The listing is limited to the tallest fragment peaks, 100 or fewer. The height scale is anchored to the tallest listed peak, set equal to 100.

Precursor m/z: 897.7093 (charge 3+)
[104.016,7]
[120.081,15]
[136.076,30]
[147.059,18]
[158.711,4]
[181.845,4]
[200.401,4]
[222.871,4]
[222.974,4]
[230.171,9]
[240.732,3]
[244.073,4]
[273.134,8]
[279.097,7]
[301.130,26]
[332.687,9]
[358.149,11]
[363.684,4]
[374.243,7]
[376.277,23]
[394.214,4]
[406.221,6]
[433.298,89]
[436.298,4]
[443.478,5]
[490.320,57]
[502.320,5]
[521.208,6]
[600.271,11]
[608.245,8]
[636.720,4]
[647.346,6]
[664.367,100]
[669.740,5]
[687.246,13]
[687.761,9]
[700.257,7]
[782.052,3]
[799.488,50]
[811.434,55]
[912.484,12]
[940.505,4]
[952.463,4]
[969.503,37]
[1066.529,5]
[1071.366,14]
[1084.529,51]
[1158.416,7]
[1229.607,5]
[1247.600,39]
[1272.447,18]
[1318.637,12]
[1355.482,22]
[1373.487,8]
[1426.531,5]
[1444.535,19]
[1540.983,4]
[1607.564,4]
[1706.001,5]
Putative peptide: YHGYSC[+71.0371]DC[+71.0371]SNTAYDGTFC[+71.0371]NK[+229.1629] (99%)
Modified residues: propionamide on C6, propionamide on C8, propionamide on C18 and a TMT 6/10/11-plex tag on K20; Formula: C111[13C]4H164N29[15N]O39S3; Theoretical neutral mass: 2690.1039 Da; Precursor error: +0.8 ppm; Share of listed intensity explained: 71%; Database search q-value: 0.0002; Protein: Contactin-associated protein-like 2 (Cntnap2, Q9CPW0); Protein positions: 984-1003; Stretches of unproven order: Y1-H2, C6-C8
Peak assignments:
- imm(F), 120.081
- imm(Y), 136.076
- intact tag, 230.171
- a2, 273.134
- YD internal, 279.097
- b2, 301.130
- y3^2+, 332.687
- b3, 358.149
- y1, 376.277
- y4^2+, 406.221
- y2, 490.320
- b4, 521.208
- b5, 608.245
- b10^2+, 636.720
- y3-NH3, 647.346
- y3, 664.367
- b11^2+, 687.246
- y4, 811.434
- y5, 912.484
- y6-NH3, 952.463
- y6, 969.503
- y7-H2O, 1066.529
- b8, 1071.366
- y7, 1084.529
- b9, 1158.416
- y8, 1247.600
- b10, 1272.447
- y9, 1318.637
- b11-H2O, 1355.482
- b11, 1373.487
- b12-H2O, 1426.531
- b12, 1444.535
- b13, 1607.564

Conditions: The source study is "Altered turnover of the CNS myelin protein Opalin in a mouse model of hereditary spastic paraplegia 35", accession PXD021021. Species: Mus musculus. The sample: material: brain myelin; mixed conditions: wild type and FA2H knockout at 6, 13 and 17 months. Digest: trypsin. Analysis was carried out on LTQ Orbitrap Velos. The peak lists were processed by MaxQuant, which moves fragments of known charge to their 1+ m/z.